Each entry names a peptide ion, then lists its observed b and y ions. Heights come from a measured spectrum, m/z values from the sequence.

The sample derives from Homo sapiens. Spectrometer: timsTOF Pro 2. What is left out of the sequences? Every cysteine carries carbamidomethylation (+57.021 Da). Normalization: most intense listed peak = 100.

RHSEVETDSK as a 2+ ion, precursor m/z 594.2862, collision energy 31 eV
234.145 59 y2
349.172 37 y3
381.199 24 b3
450.219 100 y4
510.242 42 b4
579.262 55 y5
609.310 41 b5
678.330 30 y6
738.353 53 b6
839.401 30 b7
954.428 39 b8
1041.460 25 b9

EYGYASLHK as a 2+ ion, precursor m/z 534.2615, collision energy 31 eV
284.172 76 y2
293.113 26 b2
350.135 25 b3
397.256 28 y3
484.288 61 y4
513.198 11 b4
555.325 100 y5
671.267 14 b6
718.388 23 y6
775.410 82 y7
784.351 12 b7
921.410 22 b8
938.473 11 y8

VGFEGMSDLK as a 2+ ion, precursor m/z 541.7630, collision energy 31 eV
260.197 34 y2
304.166 17 b3
375.224 38 y3
462.256 39 y4
593.296 32 y5
650.318 100 y6
708.302 21 b7
779.360 38 y7
926.429 22 y8
983.450 9 y9

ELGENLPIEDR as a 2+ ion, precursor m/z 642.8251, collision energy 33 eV
419.188 100 y3
429.198 54 b4
532.273 43 y4
629.325 41 y5
856.452 19 y7
1042.516 89 y9

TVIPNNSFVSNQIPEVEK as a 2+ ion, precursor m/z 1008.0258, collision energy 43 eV
201.123 33 b2
276.155 29 y2
314.207 31 b3
375.224 34 y3
504.266 31 y4
601.319 100 y5
639.346 16 b6
714.403 11 y6
726.378 7 b7
842.462 15 y7
956.505 26 y8
1043.537 18 y9
1059.547 21 b10
1376.706 7 y12

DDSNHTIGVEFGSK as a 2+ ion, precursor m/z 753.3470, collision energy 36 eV
234.145 86 y2
438.235 47 y4
567.277 19 y5
569.195 100 b5
783.327 20 b7